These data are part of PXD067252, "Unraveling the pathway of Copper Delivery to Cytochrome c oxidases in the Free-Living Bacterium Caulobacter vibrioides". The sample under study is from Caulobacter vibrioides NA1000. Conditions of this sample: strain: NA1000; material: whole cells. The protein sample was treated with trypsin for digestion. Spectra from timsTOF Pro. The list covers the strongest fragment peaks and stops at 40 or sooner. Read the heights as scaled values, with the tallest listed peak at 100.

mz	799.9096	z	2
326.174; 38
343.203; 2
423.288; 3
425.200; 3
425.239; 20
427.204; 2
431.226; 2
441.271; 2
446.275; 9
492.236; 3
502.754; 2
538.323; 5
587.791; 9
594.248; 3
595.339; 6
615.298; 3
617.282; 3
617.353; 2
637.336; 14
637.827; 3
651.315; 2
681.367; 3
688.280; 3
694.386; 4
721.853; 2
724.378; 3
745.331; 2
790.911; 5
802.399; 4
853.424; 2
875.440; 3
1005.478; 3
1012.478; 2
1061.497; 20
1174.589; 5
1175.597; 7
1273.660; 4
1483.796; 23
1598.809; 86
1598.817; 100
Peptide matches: {"DPLVIGEEHYTVAR": "99%"}
Mass error: -3.4 ppm | Share of listed intensity explained: 66% | Protein match: ATP synthase subunit beta (atpD, Q9A2V9) | Location: 421-434 | Specificity: one end was not made by the enzyme | Stretches of unproven order: P2-L3, H9-Y10, T11-R14
Interpreted peaks: 446.275 = y4 | 875.440 = y7 | 1061.497 = y9 | 1174.589 = y10 | 587.791 = y10^2 | 1273.660 = y11 | 637.336 = y11^2 | 1483.796 = y13 | 326.174 = b3 | 425.239 = b4 | 538.323 = b5 | 595.339 = b6 | 724.378 = b7 | 853.424 = b8 | 790.911 = p-H2O^2 | 1598.817 = p | 1175.597 = y10 13C